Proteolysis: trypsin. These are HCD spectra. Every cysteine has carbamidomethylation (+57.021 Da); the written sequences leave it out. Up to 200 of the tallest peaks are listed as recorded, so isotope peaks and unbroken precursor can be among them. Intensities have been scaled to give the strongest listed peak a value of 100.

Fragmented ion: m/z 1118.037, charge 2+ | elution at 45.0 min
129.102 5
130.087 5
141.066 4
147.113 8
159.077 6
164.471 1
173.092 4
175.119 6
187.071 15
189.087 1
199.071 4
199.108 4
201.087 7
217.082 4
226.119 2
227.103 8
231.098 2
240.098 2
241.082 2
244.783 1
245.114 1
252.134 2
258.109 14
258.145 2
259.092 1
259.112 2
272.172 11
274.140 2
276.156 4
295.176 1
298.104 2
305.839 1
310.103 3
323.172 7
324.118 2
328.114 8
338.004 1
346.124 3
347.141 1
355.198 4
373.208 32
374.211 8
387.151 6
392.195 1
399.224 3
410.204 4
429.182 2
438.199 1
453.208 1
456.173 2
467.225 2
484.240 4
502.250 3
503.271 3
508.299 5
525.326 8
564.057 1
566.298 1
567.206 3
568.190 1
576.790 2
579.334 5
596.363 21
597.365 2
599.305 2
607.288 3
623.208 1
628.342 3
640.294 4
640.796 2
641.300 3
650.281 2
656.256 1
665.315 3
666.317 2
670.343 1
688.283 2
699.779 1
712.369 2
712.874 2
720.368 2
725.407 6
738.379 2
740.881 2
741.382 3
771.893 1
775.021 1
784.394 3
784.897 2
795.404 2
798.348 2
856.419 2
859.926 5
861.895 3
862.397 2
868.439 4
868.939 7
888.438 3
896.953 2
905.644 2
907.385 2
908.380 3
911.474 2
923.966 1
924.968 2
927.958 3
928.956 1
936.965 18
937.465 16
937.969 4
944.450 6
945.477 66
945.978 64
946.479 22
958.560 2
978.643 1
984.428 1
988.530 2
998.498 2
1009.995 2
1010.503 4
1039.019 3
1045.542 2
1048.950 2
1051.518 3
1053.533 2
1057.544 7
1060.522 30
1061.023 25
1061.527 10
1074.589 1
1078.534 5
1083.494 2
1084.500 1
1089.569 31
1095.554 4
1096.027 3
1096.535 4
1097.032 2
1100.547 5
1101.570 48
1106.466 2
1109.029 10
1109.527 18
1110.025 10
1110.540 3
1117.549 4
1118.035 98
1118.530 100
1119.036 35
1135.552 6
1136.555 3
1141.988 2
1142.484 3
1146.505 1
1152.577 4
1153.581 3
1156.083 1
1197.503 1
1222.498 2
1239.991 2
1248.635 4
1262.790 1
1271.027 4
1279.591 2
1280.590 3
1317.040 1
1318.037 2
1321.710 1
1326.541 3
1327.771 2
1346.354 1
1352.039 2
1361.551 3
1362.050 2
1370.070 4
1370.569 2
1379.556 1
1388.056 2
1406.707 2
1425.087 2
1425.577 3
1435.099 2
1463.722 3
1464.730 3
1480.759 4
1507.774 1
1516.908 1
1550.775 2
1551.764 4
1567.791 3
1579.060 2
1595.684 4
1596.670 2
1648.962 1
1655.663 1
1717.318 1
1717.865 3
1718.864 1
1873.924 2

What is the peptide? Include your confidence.
DTEPGPASGGTLGPSGEEAPRPR
Assignment confidence: 0.99

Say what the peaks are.
141.07 int(AS-18); 159.08 int(AS); 173.09 int(EA-28); 175.12 y1; 187.07 int(GE); 189.09 a2; 199.07 b2-18; 199.11 int(EP-28); 201.09 int(EA); 217.08 b2; 226.12 int(GPA); 227.10 int(EP); 231.10 int(TE); 241.08 int(EE-18); 252.13 int(PGP); 259.09 int(EE); 272.17 y2; 323.17 int(PGPA); 328.11 b3-18; 346.12 b3; 355.20 int(LGPS); 387.15 int(GEEA); 410.20 int(PGPAS); 467.23 int(PGPASG); 508.30 y4-17; 525.33 y4; 576.79 y11(2+); 579.33 y5-17; 596.36 y5; 597.37 y5 M+1; 650.28 b7-18; 712.37 y14(2+); 712.87 y14(2+) M+1; 725.41 y6; 740.88 y15(2+); 741.38 y15(2+) M+1; 784.39 y16(2+); 784.90 y16(2+) M+1; 859.93 y18-17(2+); 868.44 y18(2+); 868.94 y18(2+) M+1; 888.44 y19-17(2+); 896.95 y19(2+); 911.47 y8; 936.97 y20-17(2+); 937.47 y20-17(2+) M+1; 937.97 y20-17(2+) M+2; 945.48 y20(2+); 945.98 y20(2+) M+1; 946.48 y20(2+) M+2; 998.50 y9; 1010.00 y21(2+); 1010.50 y21(2+) M+1; 1051.52 y22-18(2+); 1060.52 y22(2+); 1061.02 y22(2+) M+1; 1061.53 y22(2+) M+2; 1078.53 y10-17; 1083.49 b12; 1084.50 b12 M+1; 1095.55 y10; 1109.03 parent-18(2+); 1109.53 parent-17(2+); 1110.03 parent-17(2+) M+1; 1118.04 parent(2+); 1118.53 parent(2+) M+1; 1119.04 parent(2+) M+2; 1135.55 y11-17; 1136.56 y11-17 M+1; 1152.58 y11; 1153.58 y11 M+1; 1248.64 y12-17; 1406.71 y14-17; 1463.72 y15-17; 1464.73 y15-17 M+1; 1480.76 y15; 1567.79 y16; 1717.87 y18-18; 1718.86 y18-18 M+1

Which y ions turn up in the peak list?
y1, y2, y4, y5, y6, y8, y9, y10, y11, y14, y15, y16, y18, y19, y20, y21 and y22.

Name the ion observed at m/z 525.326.
The ion observed at m/z 525.326 is y4. It represents the last 4 residues (PRPR), charge 1+.